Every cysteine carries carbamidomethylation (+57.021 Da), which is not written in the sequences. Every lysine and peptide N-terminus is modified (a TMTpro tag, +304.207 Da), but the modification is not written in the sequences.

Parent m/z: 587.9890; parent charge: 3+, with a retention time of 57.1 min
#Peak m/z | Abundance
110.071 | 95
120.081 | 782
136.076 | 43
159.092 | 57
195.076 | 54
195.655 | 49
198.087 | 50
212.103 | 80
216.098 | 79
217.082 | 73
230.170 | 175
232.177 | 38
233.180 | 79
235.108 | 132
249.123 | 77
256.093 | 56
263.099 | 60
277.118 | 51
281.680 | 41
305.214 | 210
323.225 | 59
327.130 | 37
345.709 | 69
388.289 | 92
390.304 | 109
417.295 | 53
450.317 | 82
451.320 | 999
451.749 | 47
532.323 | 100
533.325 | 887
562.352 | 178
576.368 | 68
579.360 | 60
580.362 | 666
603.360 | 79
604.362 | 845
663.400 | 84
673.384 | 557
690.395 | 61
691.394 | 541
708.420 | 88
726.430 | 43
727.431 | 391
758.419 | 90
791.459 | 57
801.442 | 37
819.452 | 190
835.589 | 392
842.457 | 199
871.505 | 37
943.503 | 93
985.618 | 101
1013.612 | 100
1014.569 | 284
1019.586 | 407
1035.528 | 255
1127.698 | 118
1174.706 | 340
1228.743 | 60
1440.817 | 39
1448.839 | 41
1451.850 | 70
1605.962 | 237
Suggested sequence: IDASQTDFEK - confident, 99%
Chemical formula: C65[13C]14H126N14[15N]4O26
Backbone bonds with an ion: 8 of 9
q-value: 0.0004
Order not shown by the fragments: I1-D2
Matched peaks:
- 451.320: y(1) +K
- 580.362: y(2) +E
- 727.431: y(3) +F
- 842.457: y(4) +D
- 943.503: y(5) +T
- 533.325: b(2) +ID
- 604.362: b(3) +A
- 691.394: b(4) +S
- 819.452: b(5) +Q
- 1035.528: b(7) +TD
- 562.352: y(2)-H2O
- 281.680: y(2)-H2O 2+
- 673.384: b(4)-H2O
- 801.442: b(5)-H2O
- 390.304: a(1)
- 576.368: a(3)
- 663.400: a(4)
- 791.459: a(5)
- 198.087: SQ-H2O internal
- 216.098: SQ internal
- 217.082: TD internal
- 249.123: FE-CO internal
- 277.118: FE internal
- 120.081: immonium F
- 305.214: tag ion

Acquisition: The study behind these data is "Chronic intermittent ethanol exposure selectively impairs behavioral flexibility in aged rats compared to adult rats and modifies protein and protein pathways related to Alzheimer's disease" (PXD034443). Organism: Rattus norvegicus. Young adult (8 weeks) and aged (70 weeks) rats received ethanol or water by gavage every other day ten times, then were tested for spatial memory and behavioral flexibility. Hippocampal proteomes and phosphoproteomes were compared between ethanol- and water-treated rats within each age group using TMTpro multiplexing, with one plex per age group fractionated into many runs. The proteins had been digested by trypsin. The data come from Q Exactive HF.